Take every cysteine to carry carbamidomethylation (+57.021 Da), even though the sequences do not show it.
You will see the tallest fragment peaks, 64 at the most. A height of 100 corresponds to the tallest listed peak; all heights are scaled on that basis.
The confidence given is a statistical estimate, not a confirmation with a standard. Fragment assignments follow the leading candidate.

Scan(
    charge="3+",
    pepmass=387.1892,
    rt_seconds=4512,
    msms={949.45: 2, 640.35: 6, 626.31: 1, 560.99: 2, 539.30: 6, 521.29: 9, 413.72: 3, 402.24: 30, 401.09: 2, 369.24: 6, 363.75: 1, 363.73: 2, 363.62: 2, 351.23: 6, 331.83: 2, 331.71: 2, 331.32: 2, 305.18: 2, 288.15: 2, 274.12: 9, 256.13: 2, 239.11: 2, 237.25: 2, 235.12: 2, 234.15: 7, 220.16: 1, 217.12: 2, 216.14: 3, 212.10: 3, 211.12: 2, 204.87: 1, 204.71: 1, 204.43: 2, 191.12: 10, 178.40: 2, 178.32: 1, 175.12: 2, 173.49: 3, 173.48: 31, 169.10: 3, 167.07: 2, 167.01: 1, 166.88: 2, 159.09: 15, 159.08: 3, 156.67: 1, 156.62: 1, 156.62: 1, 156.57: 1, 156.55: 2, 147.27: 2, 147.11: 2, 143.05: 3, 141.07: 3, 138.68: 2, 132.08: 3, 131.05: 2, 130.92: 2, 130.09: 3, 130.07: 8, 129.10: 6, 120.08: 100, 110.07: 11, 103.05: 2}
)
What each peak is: imm. H (110.07) | imm. F (120.08) | y1-18 (129.10) | y1-17 (130.09) | internal AS-18 (141.07) | y1 (147.11) | internal AS (159.08) | imm. W (159.09) | internal PA (169.10) | a2 (191.12) | internal TH-28 (211.12) | y2-18 (216.14) | y2-17 (217.12) | y2 (234.15) | internal HP (235.12) | internal TH (239.11) | internal PAS (256.13) | y3 (305.18) | y4 (402.24) | y7^2 (413.72) | y5-18 (521.29) | y5 (539.30) | y6 (640.35)
Putative peptide: FADWTHPASK (very high)
PTMs: none; Molecular formula: C54H74N14O15; Monoisotopic mass: 1158.5458 Da; Mass error: -0.0 ppm; Backbone bonds with an ion: 7 of 9; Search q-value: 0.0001; Protein match: Cytochrome c nitrite reductase subunit NrfA (nrfA, Q72EF3); Species: Nitratidesulfovibrio vulgaris; Measured neutral mass: 1158.546 Da; Residues the ladder does not order: F1-D3

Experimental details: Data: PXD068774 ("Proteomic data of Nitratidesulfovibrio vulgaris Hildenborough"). Derived from Nitratidesulfovibrio vulgaris str. Hildenborough. The enzyme used for digestion was trypsin. These are HCD spectra acquired on Orbitrap Fusion.